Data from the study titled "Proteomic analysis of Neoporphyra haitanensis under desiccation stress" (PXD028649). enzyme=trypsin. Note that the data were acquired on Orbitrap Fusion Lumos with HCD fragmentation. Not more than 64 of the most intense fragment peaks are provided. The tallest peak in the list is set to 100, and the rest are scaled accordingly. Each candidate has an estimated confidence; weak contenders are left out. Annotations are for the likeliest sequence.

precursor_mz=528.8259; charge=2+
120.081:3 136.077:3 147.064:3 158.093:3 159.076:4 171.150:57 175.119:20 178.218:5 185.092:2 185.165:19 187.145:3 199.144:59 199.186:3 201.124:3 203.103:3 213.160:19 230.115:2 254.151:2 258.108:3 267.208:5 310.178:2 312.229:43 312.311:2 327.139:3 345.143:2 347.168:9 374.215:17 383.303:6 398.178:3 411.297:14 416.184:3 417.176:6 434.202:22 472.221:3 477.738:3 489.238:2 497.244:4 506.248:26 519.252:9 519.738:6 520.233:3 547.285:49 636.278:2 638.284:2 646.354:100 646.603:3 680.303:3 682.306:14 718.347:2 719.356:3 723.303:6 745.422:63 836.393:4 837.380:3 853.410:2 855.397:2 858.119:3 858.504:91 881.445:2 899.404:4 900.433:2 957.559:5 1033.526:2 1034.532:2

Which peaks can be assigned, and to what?
175.119 → y1
347.168 → y3
434.202 → y4
547.285 → y5
646.354 → y6
745.422 → y7
858.504 → y8
199.144 → b2
312.229 → b3
411.297 → b4
158.093 → y1-NH3
417.176 → y4-NH3
171.150 → a2
383.303 → a4
185.165 → VL-CO internal
201.124 → IS internal
213.160 → VL internal

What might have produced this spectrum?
{"VVLVVISGDR": "99%"}

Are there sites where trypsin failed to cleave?
No missed cleavages.

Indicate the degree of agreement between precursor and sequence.
A theoretical m/z of 528.8242 puts the error at +3.2 ppm.

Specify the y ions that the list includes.
y1, y3, y4, y5, y6, y7 and y8.

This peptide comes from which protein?
Uncharacterized protein (I4F81_012240, A0ACC3CHW7, Pyropia yezoensis), residues 131 to 140.